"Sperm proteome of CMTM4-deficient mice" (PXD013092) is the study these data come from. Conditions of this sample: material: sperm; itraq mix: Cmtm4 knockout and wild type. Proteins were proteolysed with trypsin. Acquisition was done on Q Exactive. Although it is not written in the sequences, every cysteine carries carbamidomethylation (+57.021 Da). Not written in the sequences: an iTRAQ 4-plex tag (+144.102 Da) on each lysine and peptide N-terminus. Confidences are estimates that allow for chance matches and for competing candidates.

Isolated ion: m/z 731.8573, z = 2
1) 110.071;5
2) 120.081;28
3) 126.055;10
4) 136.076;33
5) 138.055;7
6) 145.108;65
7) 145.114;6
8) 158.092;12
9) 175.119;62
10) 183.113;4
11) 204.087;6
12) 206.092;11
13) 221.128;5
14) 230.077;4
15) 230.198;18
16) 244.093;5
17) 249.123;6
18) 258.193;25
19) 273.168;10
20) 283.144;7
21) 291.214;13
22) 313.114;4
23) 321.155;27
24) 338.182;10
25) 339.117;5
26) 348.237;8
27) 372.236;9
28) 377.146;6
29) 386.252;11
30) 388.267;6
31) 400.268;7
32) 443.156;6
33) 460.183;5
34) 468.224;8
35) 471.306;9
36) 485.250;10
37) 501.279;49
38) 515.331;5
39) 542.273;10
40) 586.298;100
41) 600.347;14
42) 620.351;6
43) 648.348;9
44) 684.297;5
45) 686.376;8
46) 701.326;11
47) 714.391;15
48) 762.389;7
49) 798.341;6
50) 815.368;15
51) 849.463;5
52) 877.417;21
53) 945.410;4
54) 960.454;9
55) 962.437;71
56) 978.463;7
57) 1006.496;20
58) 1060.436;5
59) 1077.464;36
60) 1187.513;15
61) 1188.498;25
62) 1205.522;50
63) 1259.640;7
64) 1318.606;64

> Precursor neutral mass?
1461.700 Da, from (m/z − 1.00728) × 2.

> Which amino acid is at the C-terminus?
Arginine [R].

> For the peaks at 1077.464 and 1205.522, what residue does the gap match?
The residue mass of glutamine (Q) is 128.059, which matches the gap of 128.058.

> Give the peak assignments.
imm F at 120.081 | imm Y at 136.076 | tag ion at 145.108 | y1-NH3 at 158.092 | y1 at 175.119 | internal-TF-CO at 221.128 | internal-ND at 230.077 | a1 at 230.198 | internal-QD at 244.093 | internal-TF at 249.123 | b1 at 258.193 | y2-NH3 at 321.155 | y2 at 338.182 | internal-DFN at 377.146 | b2 at 386.252 | y3-NH3 at 468.224 | y3 at 485.250 | b3 at 501.279 | y4 at 586.298 | a4 at 620.351 | b4 at 648.348 | y5-NH3 at 684.297 | y5 at 701.326 | b5 at 762.389 | y6-NH3 at 798.341 | y6 at 815.368 | b6 at 877.417 | y7-NH3 at 945.410 | b7-H2O at 960.454 | y7 at 962.437 | b7 at 978.463 | y8-NH3 at 1060.436 | y8 at 1077.464 | y9-H2O at 1187.513 | y9-NH3 at 1188.498 | y9 at 1205.522

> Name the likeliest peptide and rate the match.
IQDFNDTFYR (confidence 99%)

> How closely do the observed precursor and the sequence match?
We calculate m/z 731.8578, so the error is -0.7 ppm.

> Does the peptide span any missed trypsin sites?
The peptide contains none.

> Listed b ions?
b1, b2, b3, b4, b5, b6 and b7.